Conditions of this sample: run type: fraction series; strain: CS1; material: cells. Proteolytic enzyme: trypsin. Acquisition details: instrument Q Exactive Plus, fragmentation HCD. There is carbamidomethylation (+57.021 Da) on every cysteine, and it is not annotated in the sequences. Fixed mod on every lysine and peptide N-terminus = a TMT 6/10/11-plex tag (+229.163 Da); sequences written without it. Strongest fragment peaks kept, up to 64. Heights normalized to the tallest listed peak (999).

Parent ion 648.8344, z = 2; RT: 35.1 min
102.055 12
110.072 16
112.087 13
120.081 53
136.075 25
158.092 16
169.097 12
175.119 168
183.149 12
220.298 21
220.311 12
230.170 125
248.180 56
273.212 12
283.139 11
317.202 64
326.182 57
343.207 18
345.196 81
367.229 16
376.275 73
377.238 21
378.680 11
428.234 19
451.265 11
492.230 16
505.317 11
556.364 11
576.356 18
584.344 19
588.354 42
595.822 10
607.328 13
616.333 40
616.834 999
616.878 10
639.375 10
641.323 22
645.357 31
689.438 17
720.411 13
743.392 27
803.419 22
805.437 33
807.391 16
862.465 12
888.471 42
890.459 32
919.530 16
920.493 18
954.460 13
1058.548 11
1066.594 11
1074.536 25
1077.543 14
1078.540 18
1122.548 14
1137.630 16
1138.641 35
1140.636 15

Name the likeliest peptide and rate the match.
1. DM[+15.9949]PFAFPAR | very high

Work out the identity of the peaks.
112.09 = Imm-R-NH3, 120.08 = Imm-F, 158.09 = y1-NH3, 175.12 = y1, 230.17 = whole tag, 317.20 = a1, 326.18 = y3-NH3, 343.21 = y3, 345.20 = b1, 428.23 = b2-CH4SO, 492.23 = b2, 616.83 = prec-CH4SO²⁺, 743.39 = b5-CH4SO, 805.44 = y7, 807.39 = b5, 888.47 = y8-CH4SO, 890.46 = b6-CH4SO, 954.46 = b6, 1058.55 = b8-CH4SO, 1122.55 = b8

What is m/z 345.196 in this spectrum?
m/z 345.196 is assigned as b1, that is, the first residue (D), charge 1+.